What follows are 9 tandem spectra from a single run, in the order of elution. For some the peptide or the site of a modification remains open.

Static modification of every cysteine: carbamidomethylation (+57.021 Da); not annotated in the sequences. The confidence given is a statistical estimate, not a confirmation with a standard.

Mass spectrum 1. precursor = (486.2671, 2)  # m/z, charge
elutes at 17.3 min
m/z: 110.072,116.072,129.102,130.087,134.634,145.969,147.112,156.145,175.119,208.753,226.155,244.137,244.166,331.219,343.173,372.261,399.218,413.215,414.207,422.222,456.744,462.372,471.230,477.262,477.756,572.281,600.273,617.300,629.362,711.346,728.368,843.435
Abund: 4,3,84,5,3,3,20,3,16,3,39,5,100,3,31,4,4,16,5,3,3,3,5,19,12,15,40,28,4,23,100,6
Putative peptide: RADAGEKPK
Probability correct: 99%
Elemental formula: C40H70N14O14
Marked peaks:
129.102 → y1-H2O
130.087 → y1-NH3
147.112 → y1
226.155 → y2-H2O
244.166 → y2
343.173 → b3
372.261 → y3
413.215 → b8++
414.207 → b4
471.230 → b5
477.262 → precursor-H2O++
477.756 → precursor-NH3++
572.281 → a6
600.273 → b6
629.362 → y6
711.346 → b7-NH3
728.368 → b7

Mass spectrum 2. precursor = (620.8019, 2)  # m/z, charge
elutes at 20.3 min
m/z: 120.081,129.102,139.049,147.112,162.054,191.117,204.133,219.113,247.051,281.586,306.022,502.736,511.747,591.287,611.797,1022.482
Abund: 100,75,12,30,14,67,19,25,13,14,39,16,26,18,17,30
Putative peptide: FASSEKHSYGK
Probability correct: 90%
Elemental formula: C55H81N15O18
Marked peaks:
120.081 → immonium F
129.102 → y1-H2O
147.112 → y1
191.117 → a2
204.133 → y2
219.113 → b2
502.736 → y9-H2O++
511.747 → y9++
591.287 → y5
611.797 → precursor-H2O++
1022.482 → y9

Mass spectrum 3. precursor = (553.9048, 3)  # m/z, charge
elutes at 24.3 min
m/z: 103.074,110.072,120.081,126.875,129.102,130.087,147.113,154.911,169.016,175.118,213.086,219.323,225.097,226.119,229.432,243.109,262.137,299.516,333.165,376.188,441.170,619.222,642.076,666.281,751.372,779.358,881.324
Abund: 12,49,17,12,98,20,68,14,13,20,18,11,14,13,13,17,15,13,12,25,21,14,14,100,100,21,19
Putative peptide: SYRDSGIPDSDHSHS
Probability correct: 60%
Marked peaks:
110.072 → immonium H
225.097 → y2-H2O
243.109 → y2
441.170 → y8++
666.281 → b6
751.372 → a7
779.358 → b7
881.324 → y8

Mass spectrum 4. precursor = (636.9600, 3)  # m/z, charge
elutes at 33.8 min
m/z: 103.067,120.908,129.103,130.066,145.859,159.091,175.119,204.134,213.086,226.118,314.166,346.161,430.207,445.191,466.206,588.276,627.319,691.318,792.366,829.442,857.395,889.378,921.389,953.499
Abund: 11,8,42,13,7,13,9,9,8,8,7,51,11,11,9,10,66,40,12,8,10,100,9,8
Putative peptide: ARSDGTWDVETPQGSM(+15.99)R
Probability correct: 90%
Elemental formula: C77H121N25O30S
Marked peaks:
159.091 → immonium W
175.119 → y1
226.118 → int. PQ
314.166 → y6-CH4SO++
346.161 → y6++
430.207 → b4
445.191 → b8++
466.206 → y4
588.276 → b6
627.319 → y6-CH4SO
691.318 → y6
792.366 → y7
889.378 → b8

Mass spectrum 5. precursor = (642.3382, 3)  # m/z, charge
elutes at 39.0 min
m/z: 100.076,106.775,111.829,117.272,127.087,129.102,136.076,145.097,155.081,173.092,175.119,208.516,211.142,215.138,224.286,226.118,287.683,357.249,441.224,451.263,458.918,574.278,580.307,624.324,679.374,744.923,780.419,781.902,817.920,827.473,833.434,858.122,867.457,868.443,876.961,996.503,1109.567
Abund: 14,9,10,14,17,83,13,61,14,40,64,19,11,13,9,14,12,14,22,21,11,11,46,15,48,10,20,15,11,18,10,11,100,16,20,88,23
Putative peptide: ATSDKANKLESTVEIYR
Probability correct: 99%
Elemental formula: C82H137N23O30
Marked peaks:
136.076 → immonium Y
145.097 → a2
155.081 → b2-H2O
173.092 → b2
175.119 → y1
451.263 → y3
574.278 → b6
580.307 → y4
679.374 → y5
780.419 → y6
833.434 → y14++
867.457 → y7
868.443 → y15-NH3++
876.961 → y15++
996.503 → y8
1109.567 → y9

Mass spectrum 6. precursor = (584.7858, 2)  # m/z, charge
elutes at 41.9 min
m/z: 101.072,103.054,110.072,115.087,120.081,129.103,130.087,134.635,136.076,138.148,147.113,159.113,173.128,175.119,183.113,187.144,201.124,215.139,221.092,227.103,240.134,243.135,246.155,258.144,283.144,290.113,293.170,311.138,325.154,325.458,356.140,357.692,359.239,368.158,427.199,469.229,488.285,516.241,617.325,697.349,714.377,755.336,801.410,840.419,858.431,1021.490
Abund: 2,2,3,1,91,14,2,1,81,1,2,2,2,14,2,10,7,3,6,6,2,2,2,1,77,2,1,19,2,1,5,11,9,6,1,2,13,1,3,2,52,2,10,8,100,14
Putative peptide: FYGSPEELAR
Probability correct: 99%
Elemental formula: C53H77N13O17
Marked peaks:
120.081 → immonium F
136.076 → immonium Y
175.119 → y1
215.139 → int. EL-CO
221.092 → int. YG
227.103 → int. PE
243.135 → int. EL
246.155 → y2
283.144 → a2
311.138 → b2
357.692 → y6++
359.239 → y3
368.158 → b3
469.229 → int. PEEL
488.285 → y4
617.325 → y5
697.349 → y6-NH3
714.377 → y6
801.410 → y7
840.419 → y8-H2O
858.431 → y8
1021.490 → y9

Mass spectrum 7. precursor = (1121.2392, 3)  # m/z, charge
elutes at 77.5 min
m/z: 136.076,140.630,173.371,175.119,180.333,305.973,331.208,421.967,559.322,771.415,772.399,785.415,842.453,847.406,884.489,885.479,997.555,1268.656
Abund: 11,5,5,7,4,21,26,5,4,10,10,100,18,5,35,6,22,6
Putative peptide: RLMVVGDAPESIQFVLDEDSYLVPELDGVR
Probability correct: 90%
Elemental formula: C149H237N37O49S
Marked peaks:
136.076 → immonium Y
175.119 → y1
331.208 → y3
559.322 → y5
771.415 → b7
772.399 → b14++
785.415 → y7
842.453 → b8
884.489 → y8
997.555 → y9
1268.656 → b12

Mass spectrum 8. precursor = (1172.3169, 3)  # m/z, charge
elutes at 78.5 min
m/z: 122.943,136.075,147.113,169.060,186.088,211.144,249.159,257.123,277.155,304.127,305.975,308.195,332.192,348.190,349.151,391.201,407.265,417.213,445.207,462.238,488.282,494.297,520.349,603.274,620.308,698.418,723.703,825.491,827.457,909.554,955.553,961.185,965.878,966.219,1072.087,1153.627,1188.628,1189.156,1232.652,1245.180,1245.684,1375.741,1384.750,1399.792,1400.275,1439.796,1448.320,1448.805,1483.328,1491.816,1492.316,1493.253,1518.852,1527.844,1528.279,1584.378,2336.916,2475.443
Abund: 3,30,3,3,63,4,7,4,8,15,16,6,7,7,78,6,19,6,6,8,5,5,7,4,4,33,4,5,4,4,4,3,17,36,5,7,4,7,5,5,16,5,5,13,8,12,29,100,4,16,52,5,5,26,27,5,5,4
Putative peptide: ANYLASPPLVIAYAIAGTIRIDFEKEPLGVNAK
Probability correct: 90%
Elemental formula: C163H260N40O46
Marked peaks:
136.075 → immonium Y
147.113 → y1
169.060 → b2-NH3
186.088 → b2
211.144 → int. PL
249.159 → int. YL-CO
277.155 → int. YL
308.195 → int. PPL
332.192 → y3
348.190 → int. YLA
349.151 → b3
407.265 → int. PPLV
445.207 → b4-NH3
462.238 → b4
488.282 → y5
520.349 → int. PPLVI
603.274 → b6-NH3
620.308 → b6
698.418 → y7
827.457 → y8
955.553 → y9
1188.628 → y22++
1245.180 → y23++
1399.792 → y26++
1400.275 → b26-H2O++
1439.796 → y27-NH3++
1448.320 → y27++
1448.805 → b27-H2O++
1483.328 → y28-NH3++
1491.816 → y28++
1492.316 → y28++ 13C
1518.852 → y29-NH3++

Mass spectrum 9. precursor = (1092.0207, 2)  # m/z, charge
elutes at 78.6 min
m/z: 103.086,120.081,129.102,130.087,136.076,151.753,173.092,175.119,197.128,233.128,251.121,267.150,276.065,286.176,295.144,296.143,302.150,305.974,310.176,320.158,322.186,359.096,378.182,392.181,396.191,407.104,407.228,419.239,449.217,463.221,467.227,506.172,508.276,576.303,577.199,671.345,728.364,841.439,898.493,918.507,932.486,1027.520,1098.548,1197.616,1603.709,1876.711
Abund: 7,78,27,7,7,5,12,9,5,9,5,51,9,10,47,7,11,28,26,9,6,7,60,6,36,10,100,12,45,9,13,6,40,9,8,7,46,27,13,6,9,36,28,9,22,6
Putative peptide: FFTAICDMVAWLGYTPYK
Probability correct: 99%
Elemental formula: C105H147N21O26S2
Marked peaks:
120.081 → immonium F
129.102 → y1-H2O
130.087 → y1-NH3
136.076 → immonium Y
173.092 → int. TA
267.150 → a2
276.065 → int. CD
286.176 → int. TAI
295.144 → b2
302.150 → int. MVA
310.176 → y2
320.158 → int. FTA
378.182 → b3-H2O
396.191 → b3
407.104 → int. CDM
407.228 → y3
449.217 → b4-H2O
467.227 → b4
506.172 → int. CDMV
508.276 → y4
671.345 → y5
728.364 → y6
841.439 → y7
1027.520 → y8
1098.548 → y9
1197.616 → y10
1603.709 → y13

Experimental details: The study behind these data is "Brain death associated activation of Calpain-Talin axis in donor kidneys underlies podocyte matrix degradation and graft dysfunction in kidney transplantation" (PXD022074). Species: Homo sapiens. The digest was prepared with trypsin. The spectra were recorded on Q Exactive HF.